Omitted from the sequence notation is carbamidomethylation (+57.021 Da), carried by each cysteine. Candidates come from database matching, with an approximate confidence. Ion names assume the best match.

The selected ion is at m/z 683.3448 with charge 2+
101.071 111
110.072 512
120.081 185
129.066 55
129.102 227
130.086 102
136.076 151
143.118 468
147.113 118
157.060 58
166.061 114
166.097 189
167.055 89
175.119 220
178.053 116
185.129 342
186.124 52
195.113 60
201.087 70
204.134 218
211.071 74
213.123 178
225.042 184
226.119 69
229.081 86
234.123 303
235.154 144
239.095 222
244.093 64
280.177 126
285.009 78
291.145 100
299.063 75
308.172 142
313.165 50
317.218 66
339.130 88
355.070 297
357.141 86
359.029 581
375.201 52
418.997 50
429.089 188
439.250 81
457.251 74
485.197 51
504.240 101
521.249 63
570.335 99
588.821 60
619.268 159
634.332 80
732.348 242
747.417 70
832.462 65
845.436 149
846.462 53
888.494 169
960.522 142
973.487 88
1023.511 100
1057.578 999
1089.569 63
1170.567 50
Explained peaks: 175.119 y1 | 521.249 y4 | 634.332 y5 | 747.417 y6 | 213.123 b2 | 619.268 b5 | 732.348 b6 | 845.436 b7 | 973.487 b8 | 457.251 y4-CH4SO | 570.335 y5-CH4SO | 960.522 y8-CH4SO | 1089.569 y9-CH4SO | 195.113 b2-H2O | 185.129 a2 | 101.071 imm Q | 136.076 imm Y
Peptide: [Acetyl]-AVENYLIQM[Oxidation]AR - 85%
Precursor error: -0.6 ppm | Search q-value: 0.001 | Protein's organism: Mus musculus | Measured neutral mass: 1364.675 Da | Order taken from the database: A1-V2, E3-Y5, M9-A10

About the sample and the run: Sample species: Mus musculus. Protease for the digest: trypsin. For these measurements the instrument was Q Exactive Plus. Multiply charged fragments may be listed at their singly charged m/z, since the data were charge-deconvoluted.